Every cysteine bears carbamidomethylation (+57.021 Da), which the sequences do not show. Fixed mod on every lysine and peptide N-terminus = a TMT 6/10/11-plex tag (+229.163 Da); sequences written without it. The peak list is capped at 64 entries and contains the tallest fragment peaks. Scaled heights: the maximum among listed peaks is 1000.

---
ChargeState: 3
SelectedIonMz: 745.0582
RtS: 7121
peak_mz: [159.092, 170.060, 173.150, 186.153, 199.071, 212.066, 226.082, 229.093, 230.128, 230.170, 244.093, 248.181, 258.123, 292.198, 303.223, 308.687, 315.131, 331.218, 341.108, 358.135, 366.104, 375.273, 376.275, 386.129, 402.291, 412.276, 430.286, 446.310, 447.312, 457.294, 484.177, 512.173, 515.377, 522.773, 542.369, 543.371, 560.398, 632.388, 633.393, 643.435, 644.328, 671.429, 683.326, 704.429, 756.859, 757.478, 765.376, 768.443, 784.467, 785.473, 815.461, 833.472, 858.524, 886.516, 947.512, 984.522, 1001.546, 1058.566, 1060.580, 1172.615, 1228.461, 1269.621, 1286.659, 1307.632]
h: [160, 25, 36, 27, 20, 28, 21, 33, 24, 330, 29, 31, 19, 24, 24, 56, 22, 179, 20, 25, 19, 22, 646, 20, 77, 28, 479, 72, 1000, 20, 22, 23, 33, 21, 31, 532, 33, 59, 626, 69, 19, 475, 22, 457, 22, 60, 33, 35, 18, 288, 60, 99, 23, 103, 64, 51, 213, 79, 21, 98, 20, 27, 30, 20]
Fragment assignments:
ion	m/z
y1 +K	376.275
y2 +A	447.312
y3 +W	633.393
y4 +A	704.429
y5 +E	833.472
y6 +N	947.512
b1 +T	331.218
b2 +V	430.286
b3 +L	543.371
b4 +Q	671.429
b5 +N	785.473
b6 +T	886.516
b7 +D	1001.546
b8 +G	1058.566
b9 +N	1172.615
b10 +N	1286.659
y3-17^2+	308.687
y5-18	815.461
y7-17^2+	522.773
b2-18	412.276
b5-17	768.443
b7-17	984.522
b10-17	1269.621
a1	303.223
a2	402.291
a3	515.377
a4	643.435
a5	757.478
a6	858.524
int NE-18	226.082
int NN	229.093
int AW-28	230.128
int NE	244.093
int AW	258.123
int NEA	315.131
int NNE	358.135
imm. W	159.092
intact tag	230.170
What it could be: {"TVLQNTDGNNNEAWAK": "80%", "TVIQNTDGNNNEAWAK": "20%"}
The I/L forms fit the peaks equally well.

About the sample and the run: Source species: Homo sapiens. Sample details: material: lung tissue; clinical group: never-smoker lung adenocarcinoma without EGFR or ALK alteration; extract: tryptic peptides, high-pH reversed-phase fraction, global proteome; fraction: 12. The peptides result from digestion with trypsin. Spectra were recorded on Q Exactive using HCD fragmentation.